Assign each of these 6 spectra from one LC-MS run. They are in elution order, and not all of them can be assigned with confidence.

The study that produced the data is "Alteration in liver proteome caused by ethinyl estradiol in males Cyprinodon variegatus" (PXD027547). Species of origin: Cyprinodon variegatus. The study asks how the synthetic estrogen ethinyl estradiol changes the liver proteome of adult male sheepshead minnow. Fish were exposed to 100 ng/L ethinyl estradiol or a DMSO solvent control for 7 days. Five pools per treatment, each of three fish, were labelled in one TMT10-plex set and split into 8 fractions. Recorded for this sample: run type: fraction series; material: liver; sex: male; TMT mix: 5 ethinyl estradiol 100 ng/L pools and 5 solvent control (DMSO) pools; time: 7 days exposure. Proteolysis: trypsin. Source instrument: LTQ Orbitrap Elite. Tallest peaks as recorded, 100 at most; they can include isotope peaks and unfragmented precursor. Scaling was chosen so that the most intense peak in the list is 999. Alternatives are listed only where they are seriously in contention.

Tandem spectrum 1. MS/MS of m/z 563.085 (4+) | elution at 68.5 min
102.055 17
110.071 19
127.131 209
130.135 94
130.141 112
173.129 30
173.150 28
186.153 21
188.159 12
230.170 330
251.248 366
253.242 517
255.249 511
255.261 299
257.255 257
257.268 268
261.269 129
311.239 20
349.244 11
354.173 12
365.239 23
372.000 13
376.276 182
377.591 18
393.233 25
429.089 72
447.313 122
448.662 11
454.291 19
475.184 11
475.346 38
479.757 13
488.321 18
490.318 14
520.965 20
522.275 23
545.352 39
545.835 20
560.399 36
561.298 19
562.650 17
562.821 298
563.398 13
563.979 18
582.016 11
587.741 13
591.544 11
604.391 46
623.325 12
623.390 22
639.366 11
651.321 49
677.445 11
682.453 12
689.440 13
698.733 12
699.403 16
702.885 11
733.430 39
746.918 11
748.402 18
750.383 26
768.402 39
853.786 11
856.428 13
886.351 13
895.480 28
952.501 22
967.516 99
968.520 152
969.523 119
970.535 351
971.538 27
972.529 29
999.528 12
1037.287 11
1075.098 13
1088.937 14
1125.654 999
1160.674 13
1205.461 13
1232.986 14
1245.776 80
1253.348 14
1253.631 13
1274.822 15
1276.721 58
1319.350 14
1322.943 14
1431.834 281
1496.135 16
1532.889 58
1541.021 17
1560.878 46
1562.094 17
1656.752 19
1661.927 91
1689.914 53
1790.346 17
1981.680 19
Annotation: cleaved tag 230.170; b7 1431.834; reporter ion 127.131; y1 376.276; y2 447.313; reporter ion 130.141; reporter ion 130.135; a9 1661.927; b5 1245.776; a8 1532.889; b9 1689.914; b8 1560.878; y3 560.399; b5^2 623.390; b8^3 520.965; b4^3 377.591; imm. E 102.055; y4 689.440
ID: (tmt)-AK(tmt)K(tmt)DDADEEIAK(tmt) [highly likely]
Chemical formula: C87[13C]16H173N19[15N]4O31 | Bond coverage: 7 of 11 | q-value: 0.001 | Stretches of unproven order: A1-D4, A6-D7

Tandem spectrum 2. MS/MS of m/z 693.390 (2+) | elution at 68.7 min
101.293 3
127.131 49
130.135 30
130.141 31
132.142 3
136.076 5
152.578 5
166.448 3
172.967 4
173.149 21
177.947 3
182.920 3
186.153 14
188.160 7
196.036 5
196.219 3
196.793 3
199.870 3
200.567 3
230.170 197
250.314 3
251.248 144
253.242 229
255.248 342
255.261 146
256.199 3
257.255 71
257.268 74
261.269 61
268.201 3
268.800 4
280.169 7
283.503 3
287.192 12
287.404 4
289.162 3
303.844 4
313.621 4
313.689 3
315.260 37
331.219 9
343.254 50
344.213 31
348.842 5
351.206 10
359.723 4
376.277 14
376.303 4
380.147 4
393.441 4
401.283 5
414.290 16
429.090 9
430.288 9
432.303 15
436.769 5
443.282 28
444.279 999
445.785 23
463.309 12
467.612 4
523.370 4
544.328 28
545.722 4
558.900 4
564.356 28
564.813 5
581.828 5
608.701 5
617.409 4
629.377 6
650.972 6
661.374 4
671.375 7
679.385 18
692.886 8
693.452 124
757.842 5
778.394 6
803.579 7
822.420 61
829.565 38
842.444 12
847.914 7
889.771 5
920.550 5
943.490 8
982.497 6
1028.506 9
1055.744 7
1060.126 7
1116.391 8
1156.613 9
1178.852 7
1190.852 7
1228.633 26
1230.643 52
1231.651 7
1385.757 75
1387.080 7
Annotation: cleaved tag 230.170; b6 822.420; reporter ion 127.131; b2 344.213; reporter ion 130.141; reporter ion 130.135; b3 443.282; b4 544.328; y3 564.356; y4 679.385; y1 376.277; y2 463.309; b1 287.192; y5 842.444; y6 943.490; imm. Y 136.076; y4-H2O 661.374
ID: (tmt)-GGVTYDTSK(tmt) [highly likely]
Chemical formula: C55[13C]8H102N12[15N]2O20 | Bond coverage: 8 of 8 | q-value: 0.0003 | Taxon: Cyprinodon variegatus | Stretches of unproven order: none

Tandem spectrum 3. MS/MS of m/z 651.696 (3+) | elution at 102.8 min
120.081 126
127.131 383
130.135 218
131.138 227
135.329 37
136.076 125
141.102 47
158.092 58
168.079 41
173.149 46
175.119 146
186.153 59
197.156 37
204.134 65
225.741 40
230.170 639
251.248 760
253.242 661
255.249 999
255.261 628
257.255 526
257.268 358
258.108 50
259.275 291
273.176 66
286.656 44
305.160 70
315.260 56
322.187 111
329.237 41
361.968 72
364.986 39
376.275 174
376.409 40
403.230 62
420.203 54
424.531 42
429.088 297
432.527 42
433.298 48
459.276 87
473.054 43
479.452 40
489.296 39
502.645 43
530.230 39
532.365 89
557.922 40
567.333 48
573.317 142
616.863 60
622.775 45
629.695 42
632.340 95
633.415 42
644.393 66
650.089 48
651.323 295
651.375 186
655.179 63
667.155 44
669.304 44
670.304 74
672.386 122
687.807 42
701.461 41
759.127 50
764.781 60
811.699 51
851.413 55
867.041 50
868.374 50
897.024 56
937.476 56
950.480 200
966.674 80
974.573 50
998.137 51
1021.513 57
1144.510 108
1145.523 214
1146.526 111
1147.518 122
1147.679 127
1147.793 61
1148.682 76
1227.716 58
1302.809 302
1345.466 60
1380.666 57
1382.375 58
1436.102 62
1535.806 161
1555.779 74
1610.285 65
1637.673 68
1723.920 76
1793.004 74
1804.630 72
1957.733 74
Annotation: cleaved tag 230.170; reporter ion 127.131; reporter ion 131.138; reporter ion 130.135; b6 950.480; y1 376.275; b3 573.317; imm. Y 136.076; b4 672.386; y9-H2O^2 632.340; y3 532.365; b2 459.276; a4 644.393; y4 633.415
ID: (tmt)-TQNVYDLQETGVK(tmt) [more likely than not]

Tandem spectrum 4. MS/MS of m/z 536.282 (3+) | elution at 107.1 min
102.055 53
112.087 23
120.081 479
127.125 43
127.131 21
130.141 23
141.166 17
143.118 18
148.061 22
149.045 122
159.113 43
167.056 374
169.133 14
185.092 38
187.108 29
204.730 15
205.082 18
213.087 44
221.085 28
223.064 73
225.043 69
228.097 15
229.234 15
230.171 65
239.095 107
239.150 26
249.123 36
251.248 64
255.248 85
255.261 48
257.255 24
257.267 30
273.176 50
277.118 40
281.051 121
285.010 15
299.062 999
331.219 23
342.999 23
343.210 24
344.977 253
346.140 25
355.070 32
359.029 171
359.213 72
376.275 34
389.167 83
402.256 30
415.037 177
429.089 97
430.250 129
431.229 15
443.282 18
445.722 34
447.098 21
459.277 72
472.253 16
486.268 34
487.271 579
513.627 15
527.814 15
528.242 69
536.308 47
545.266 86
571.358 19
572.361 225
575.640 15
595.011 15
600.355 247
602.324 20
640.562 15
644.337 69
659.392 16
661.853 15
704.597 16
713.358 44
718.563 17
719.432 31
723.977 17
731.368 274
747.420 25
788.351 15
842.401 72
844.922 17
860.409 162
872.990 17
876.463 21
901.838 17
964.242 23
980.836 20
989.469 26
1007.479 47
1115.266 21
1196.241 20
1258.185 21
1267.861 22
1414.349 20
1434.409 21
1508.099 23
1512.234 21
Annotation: b3 487.271; imm. F 120.081; y7 731.368; b4 600.355; a4 572.361; y8 860.409; b2 430.250; y5 545.266; y4 389.167; y8-H2O 842.401; a3 459.277; b1 359.213; y5-NH3 528.242; y6 644.337; cleaved tag 230.171; imm. E 102.055; y9 1007.479; y7-H2O 713.358; reporter ion 127.125; a5 719.432; a2 402.256; y9-H2O 989.469; b5 747.420; int SVR 343.210; reporter ion 130.141; a1 331.219; imm. R-NH3 112.087; y1 148.061; b6 876.463; reporter ion 127.131; y2 205.082; int ESVR 472.253
ID: (tmt)-EAGIFESVRPSGE [almost certain]
Chemical formula: C67[13C]4H112N17[15N]O24 | Bond coverage: 11 of 12 | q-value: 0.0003 | Taxon: Cyprinodon variegatus | Stretches of unproven order: P10-S11

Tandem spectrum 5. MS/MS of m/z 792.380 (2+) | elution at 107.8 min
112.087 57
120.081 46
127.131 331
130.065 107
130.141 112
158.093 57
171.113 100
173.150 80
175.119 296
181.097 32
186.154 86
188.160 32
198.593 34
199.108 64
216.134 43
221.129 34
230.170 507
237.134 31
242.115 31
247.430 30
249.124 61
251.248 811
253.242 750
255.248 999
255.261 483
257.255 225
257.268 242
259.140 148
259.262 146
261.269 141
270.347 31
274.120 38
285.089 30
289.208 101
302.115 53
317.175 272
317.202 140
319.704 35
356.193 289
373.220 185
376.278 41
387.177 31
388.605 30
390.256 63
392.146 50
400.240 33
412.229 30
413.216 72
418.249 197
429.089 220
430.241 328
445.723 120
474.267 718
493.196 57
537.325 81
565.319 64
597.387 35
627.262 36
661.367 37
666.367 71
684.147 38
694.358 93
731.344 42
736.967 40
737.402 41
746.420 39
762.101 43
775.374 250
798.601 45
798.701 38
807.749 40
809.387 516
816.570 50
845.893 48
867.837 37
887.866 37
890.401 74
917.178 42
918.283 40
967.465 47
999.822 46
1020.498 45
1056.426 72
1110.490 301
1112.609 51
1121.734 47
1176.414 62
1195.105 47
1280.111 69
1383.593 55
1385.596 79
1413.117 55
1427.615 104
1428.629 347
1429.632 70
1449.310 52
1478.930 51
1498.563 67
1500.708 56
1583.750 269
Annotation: y4 474.267; b5 809.387; cleaved tag 230.170; reporter ion 127.131; b7 1110.490; y1 175.119; y3-NH3 356.193; parent 1583.750; y6 775.374; b2 418.249; y3 373.220; y2-NH3 259.140; b1 317.202; reporter ion 130.141; a1 289.208; b4 694.358; a3 537.325; y7 890.401; a4 666.367; b3 565.319; a2 390.256; int TFED 493.196; y1-NH3 158.093; imm. R-NH3 112.087; int FED 392.146; imm. F 120.081; b2-H2O 400.240
ID: (tmt)-STFEDWDTPTR [almost certain]
Chemical formula: C67[13C]4H103N16[15N]O24 | Bond coverage: 8 of 10 | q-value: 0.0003 | Stretches of unproven order: W6-D7, P9-T10

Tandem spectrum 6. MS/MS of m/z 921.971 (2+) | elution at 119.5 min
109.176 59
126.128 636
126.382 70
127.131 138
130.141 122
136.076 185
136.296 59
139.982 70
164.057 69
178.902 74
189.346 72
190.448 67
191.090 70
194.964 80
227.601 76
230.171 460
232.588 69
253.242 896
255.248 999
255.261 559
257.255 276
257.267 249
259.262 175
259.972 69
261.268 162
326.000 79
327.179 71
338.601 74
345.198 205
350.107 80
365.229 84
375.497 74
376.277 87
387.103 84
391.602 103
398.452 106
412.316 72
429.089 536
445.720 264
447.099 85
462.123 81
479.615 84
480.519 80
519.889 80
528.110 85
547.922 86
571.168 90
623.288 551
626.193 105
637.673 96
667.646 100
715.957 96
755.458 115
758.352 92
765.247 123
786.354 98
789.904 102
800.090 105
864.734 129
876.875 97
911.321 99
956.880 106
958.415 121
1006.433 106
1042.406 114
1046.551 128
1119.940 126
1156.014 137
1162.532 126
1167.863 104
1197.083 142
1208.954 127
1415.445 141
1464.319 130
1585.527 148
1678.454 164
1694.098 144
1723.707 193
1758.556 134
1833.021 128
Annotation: reporter ion 126.128; b3 623.288; cleaved tag 230.171; b1 345.198; imm. Y 136.076; reporter ion 127.131; reporter ion 130.141; b6 1006.433; b4 786.354; a4 758.352; y1 376.277
ID: (tmt)-DYDYYGAYNIK(tmt) [highly likely]
Chemical formula: C81[13C]8H125N15[15N]2O25 | Bond coverage: 5 of 10 | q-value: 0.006 | Stretches of unproven order: Y2-D3, Y5-G6, A7-I10